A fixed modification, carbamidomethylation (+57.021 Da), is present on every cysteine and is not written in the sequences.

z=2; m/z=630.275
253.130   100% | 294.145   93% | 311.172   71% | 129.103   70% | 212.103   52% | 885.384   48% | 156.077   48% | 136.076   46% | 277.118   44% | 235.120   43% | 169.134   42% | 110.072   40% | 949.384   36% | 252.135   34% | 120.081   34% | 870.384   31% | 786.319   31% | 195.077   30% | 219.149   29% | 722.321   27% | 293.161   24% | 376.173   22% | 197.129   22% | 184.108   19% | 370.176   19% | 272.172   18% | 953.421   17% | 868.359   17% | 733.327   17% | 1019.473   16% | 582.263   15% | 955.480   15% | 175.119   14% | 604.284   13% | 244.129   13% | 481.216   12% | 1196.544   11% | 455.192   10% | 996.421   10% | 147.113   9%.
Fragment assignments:
156.077,y1+ +H
253.130,y2+ +P
481.216,y4+ +NN
582.263,y5+ +T
786.319,y7+ +GM[Oxidation]
949.384,y8+ +Y
212.103,b2+ +NP
311.172,b3+ +V
235.120,y2-H2O+
722.321,y7-CH4SO+
885.384,y8-CH4SO+
195.077,b2-NH3+
293.161,b3-H2O+
294.145,b3-NH3+
184.108,a2+
169.134,internal PV-CO
197.129,internal PV
110.072,immonium H
136.076,immonium Y
Best hit: NPVYGM[Oxidation]TNNPH
Probability: 0.99
PTMs: oxidation on M6
Backbone bonds with an ion: 7 of 10
Cleavage: one end was not made by the enzyme

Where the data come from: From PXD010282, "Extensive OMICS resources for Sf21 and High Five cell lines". The study covers Spodoptera frugiperda and Trichoplusia ni. Enzyme used for proteolysis: trypsin. Fragment peaks have been charge-reduced to 1+ wherever their charge could be determined.